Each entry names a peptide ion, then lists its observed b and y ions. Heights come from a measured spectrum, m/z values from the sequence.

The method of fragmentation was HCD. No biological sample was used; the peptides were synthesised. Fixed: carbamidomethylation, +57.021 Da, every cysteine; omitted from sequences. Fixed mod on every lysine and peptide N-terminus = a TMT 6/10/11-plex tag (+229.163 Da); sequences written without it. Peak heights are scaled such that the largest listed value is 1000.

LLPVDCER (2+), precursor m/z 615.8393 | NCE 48
mz 175.12 intens 790 [y(1)]
mz 304.16 intens 90 [y(2)]
mz 343.25 intens 1000 [b(1)]
mz 456.34 intens 590 [b(2)]
mz 464.19 intens 510 [y(3)]
mz 553.39 intens 20 [b(3)]
mz 579.22 intens 40 [y(4)]
mz 652.46 intens 20 [b(4)]
mz 678.29 intens 20 [y(5)]
mz 767.49 intens 40 [b(5)]
mz 775.34 intens 100 [y(6)]
mz 888.42 intens 30 [y(7)]

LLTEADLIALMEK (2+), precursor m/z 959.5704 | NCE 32
mz 343.25 intens 780 [b(1)]
mz 376.28 intens 620 [y(1)]
mz 456.34 intens 660 [b(2)]
mz 505.32 intens 370 [y(2)]
mz 557.39 intens 310 [b(3)]
mz 636.36 intens 520 [y(3)]
mz 686.43 intens 510 [b(4)]
mz 749.44 intens 450 [y(4)]
mz 757.47 intens 270 [b(5)]
mz 820.48 intens 800 [y(5)]
mz 872.49 intens 1000 [b(6)]
mz 933.56 intens 380 [y(6)]
mz 985.58 intens 670 [b(7)]
mz 1046.65 intens 630 [y(7)]
mz 1098.66 intens 740 [b(8)]
mz 1161.68 intens 280 [y(8)]
mz 1169.70 intens 520 [b(9)]
mz 1232.71 intens 410 [y(9)]
mz 1282.78 intens 310 [b(10)]
mz 1361.75 intens 250 [y(10)]
mz 1413.82 intens 120 [b(11)]
mz 1462.80 intens 520 [y(11)]
mz 1542.86 intens 180 [b(12)]
mz 1575.89 intens 410 [y(12)]

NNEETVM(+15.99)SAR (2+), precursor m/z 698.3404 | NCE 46
mz 175.12 intens 1000 [y(1)]
mz 246.16 intens 520 [y(2)]
mz 333.19 intens 310 [y(3)]
mz 344.21 intens 480 [b(1)]
mz 458.26 intens 430 [b(2)]
mz 587.30 intens 800 [b(3)]
mz 716.34 intens 1000 [b(4)]
mz 817.39 intens 730 [b(5)]
mz 916.46 intens 190 [b(6)]

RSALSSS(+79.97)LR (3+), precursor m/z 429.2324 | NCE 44
mz 175.12 intens 1000 [y(1)]
mz 193.64 intens 310 [b(1)++]
mz 237.16 intens 200 [b(2)++]
mz 272.67 intens 220 [b(3)++]
mz 288.20 intens 260 [y(2)]
mz 329.22 intens 130 [b(4)++]
mz 372.73 intens 190 [b(5)++]
mz 386.27 intens 40 [b(1)]
mz 416.25 intens 60 [b(6)++]
mz 473.30 intens 30 [b(2)]
mz 544.34 intens 70 [b(3)]
mz 657.42 intens 40 [b(4)]
mz 744.46 intens 30 [b(5)]

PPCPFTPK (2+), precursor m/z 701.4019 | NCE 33
mz 327.22 intens 100 [b(1)]
mz 376.28 intens 120 [y(1)]
mz 424.28 intens 10 [b(2)]
mz 473.33 intens 1000 [y(2)]
mz 489.77 intens 10 [y(6)++]
mz 574.38 intens 190 [y(3)]
mz 584.31 intens 330 [b(3)]
mz 681.36 intens 10 [b(4)]
mz 721.44 intens 30 [y(4)]
mz 818.50 intens 360 [y(5)]
mz 828.43 intens 100 [b(5)]
mz 929.48 intens 210 [b(6)]
mz 978.53 intens 50 [y(6)]
mz 1075.58 intens 280 [y(7)]

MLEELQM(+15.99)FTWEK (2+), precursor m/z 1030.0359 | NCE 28
mz 361.21 intens 500 [b(1)]
mz 376.28 intens 1000 [y(1)]
mz 505.32 intens 500 [y(2)]
mz 603.34 intens 500 [b(3)]
mz 732.38 intens 500 [b(4)]
mz 845.46 intens 500 [b(5)]
mz 973.52 intens 500 [b(6)]

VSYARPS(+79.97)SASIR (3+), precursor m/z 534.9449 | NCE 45
mz 175.12 intens 1000 [y(1)]
mz 288.20 intens 70 [y(2)]
mz 329.24 intens 260 [b(1)]
mz 375.24 intens 80 [y(3)]
mz 403.74 intens 200 [b(5)++]
mz 416.27 intens 400 [b(2)]
mz 446.27 intens 80 [y(4)]
mz 533.30 intens 190 [y(5)]
mz 579.33 intens 350 [b(3)]
mz 650.37 intens 180 [b(4)]

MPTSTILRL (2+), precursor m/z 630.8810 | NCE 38
mz 132.10 intens 20 [y(1)]
mz 288.20 intens 50 [y(2)]
mz 361.21 intens 970 [b(1)]
mz 401.29 intens 40 [y(3)]
mz 450.78 intens 20 [y(8)++]
mz 458.26 intens 20 [b(2)]
mz 514.37 intens 30 [y(4)]
mz 559.31 intens 60 [b(3)]
mz 565.33 intens 230 [b(8)++]
mz 615.42 intens 20 [y(5)]
mz 646.34 intens 80 [b(4)]
mz 702.45 intens 50 [y(6)]
mz 747.39 intens 350 [b(5)]
mz 803.50 intens 50 [y(7)]
mz 860.47 intens 260 [b(6)]
mz 900.55 intens 1000 [y(8)]
mz 973.56 intens 100 [b(7)]

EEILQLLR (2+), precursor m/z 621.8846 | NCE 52
mz 175.12 intens 830 [y(1)]
mz 288.20 intens 90 [y(2)]
mz 359.21 intens 330 [b(1)]
mz 401.29 intens 50 [y(3)]
mz 488.26 intens 1000 [b(2)]
mz 601.34 intens 580 [b(3)]
mz 642.43 intens 30 [y(5)]
mz 714.42 intens 230 [b(4)]
mz 755.51 intens 20 [y(6)]
mz 842.48 intens 60 [b(5)]
mz 884.56 intens 20 [y(7)]

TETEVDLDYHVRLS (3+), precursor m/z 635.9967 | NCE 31
mz 110.07 intens 286 [imm(H)]
mz 306.18 intens 286 [y(5)++]
mz 375.24 intens 286 [y(3)]
mz 387.72 intens 571 [y(6)++]
mz 445.23 intens 143 [y(7)++]
mz 474.30 intens 428 [y(4)]
mz 501.77 intens 428 [y(8)++]
mz 561.31 intens 143 [b(3)]
mz 611.36 intens 571 [y(5)]
mz 690.35 intens 1000 [b(4)]
mz 774.43 intens 428 [y(6)]
mz 789.42 intens 286 [b(5)]
mz 889.45 intens 428 [y(7)]
mz 904.45 intens 857 [b(6)]
mz 1117.56 intens 143 [y(9)]
mz 1132.56 intens 286 [b(8)]

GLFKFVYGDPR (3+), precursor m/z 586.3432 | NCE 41
mz 175.12 intens 350 [y(1)]
mz 272.17 intens 1000 [y(2)]
mz 287.19 intens 40 [b(1)]
mz 400.28 intens 50 [b(2)]
mz 452.80 intens 70 [b(4)++]
mz 526.34 intens 100 [b(5)++]
mz 547.34 intens 40 [b(3)]
mz 575.87 intens 70 [b(6)++]
mz 657.40 intens 20 [b(7)++]
mz 685.92 intens 20 [b(8)++]
mz 743.43 intens 150 [b(9)++]

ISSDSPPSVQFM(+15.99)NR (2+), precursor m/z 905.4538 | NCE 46
mz 175.12 intens 370 [y(1)]
mz 289.16 intens 180 [y(2)]
mz 343.25 intens 420 [b(1)]
mz 430.29 intens 230 [b(2)]
mz 517.32 intens 110 [b(3)]
mz 632.35 intens 1000 [b(4)]
mz 719.38 intens 560 [b(5)]
mz 816.43 intens 70 [b(6)]
mz 913.48 intens 40 [b(7)]
mz 1000.51 intens 90 [b(8)]
mz 1099.58 intens 30 [b(9)]
mz 1227.64 intens 20 [b(10)]

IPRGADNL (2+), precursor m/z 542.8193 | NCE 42
mz 132.10 intens 30 [y(1)]
mz 246.14 intens 20 [y(2)]
mz 327.22 intens 30 [b(4)++]
mz 343.25 intens 600 [b(1)]
mz 362.74 intens 50 [b(5)++]
mz 420.25 intens 1000 [b(6)++]
mz 440.31 intens 10 [b(2)]
mz 477.27 intens 90 [b(7)++]
mz 742.38 intens 170 [y(7)]
mz 839.49 intens 20 [b(6)]